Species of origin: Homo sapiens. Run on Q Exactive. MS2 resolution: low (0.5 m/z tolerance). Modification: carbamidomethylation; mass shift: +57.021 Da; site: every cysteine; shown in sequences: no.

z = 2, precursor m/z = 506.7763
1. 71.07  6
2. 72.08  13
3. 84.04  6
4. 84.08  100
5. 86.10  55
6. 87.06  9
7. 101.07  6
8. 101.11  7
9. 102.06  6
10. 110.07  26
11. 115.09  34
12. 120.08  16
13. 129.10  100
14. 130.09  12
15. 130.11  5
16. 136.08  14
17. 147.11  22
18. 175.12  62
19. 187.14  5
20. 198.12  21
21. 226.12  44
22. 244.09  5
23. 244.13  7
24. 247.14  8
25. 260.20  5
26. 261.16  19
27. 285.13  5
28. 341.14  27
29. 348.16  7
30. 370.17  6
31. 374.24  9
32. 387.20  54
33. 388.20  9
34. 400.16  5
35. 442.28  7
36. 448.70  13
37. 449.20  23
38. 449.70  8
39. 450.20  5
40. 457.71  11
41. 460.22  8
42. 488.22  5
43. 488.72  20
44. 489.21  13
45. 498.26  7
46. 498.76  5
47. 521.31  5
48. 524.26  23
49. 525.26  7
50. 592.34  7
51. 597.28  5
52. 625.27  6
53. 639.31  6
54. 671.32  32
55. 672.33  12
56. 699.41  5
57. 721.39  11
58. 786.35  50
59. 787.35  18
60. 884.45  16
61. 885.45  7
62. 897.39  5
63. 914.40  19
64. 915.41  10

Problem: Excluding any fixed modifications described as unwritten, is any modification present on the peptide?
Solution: Yes, it is modified: phosphorylation on T4.

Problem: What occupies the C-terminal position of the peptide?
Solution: Lysine, i.e. K.

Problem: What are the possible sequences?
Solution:
  KDVT[Phospho]TKLK | highly likely
  KDVTT[Phospho]KLK | less likely

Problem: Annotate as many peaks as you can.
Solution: imm. V 72.08, imm. L/I 86.10, a1+ 101.11, y1-H2O+ 129.10, y1+ 147.11, b2-H2O+ 226.12, b2+ 244.13, y2+ 260.20, parent-H3PO4++ 457.71, y4+ 489.21, b4+ 524.26, b4+ iso1 525.26, a5+ 597.28, b5+ 625.27, y6-H3PO4+ 671.32, y6-H3PO4+ iso1 672.33, y7-H3PO4+ 786.35, y7-H3PO4+ iso1 787.35, y7+ 884.45, y7+ iso1 885.45